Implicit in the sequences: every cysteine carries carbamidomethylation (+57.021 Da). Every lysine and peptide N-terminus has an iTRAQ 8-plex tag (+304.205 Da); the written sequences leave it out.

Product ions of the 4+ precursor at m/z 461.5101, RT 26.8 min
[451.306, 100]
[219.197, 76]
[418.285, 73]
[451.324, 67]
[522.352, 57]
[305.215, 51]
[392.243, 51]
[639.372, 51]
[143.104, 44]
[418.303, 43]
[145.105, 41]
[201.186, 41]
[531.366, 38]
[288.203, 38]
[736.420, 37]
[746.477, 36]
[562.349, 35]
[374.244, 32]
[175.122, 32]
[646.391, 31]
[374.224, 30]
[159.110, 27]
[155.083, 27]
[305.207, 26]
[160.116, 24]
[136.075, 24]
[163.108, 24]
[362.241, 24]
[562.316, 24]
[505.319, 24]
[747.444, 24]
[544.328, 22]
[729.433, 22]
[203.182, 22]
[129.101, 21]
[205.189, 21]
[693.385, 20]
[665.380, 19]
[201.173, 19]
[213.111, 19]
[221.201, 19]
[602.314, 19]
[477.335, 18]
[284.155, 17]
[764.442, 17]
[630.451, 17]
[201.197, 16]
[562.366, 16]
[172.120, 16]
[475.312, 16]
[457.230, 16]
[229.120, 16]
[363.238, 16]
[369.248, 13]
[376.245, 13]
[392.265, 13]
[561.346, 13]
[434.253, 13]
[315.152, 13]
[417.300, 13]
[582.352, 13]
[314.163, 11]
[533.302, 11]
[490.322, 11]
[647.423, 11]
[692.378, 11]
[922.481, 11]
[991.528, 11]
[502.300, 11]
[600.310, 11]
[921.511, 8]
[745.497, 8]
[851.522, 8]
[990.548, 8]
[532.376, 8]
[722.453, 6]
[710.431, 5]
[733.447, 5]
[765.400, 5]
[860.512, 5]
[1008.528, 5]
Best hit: SIGMIDSVPGMK 99%
Molecular formula: C66[13C]14H139N19[15N]2O23S2
Precursor error: -5.0 ppm
Cleavages seen: 10 of 11
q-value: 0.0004
Species: Arachis hypogaea
Explained peaks:
* 451.32 = y1+
* 582.35 = y2+
* 639.37 = y3+
* 736.42 = y4+
* 392.24 = b1+
* 505.32 = b2+
* 562.35 = b3+
* 693.39 = b4+
* 921.51 = b6+
* 1008.53 = b7+
* 544.33 = b3-H2O+
* 477.34 = a2+

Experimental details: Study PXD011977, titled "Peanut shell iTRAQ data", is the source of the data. Taxonomy: Arachis hypogaea. enzyme=trypsin. The instrument used was TripleTOF 5600.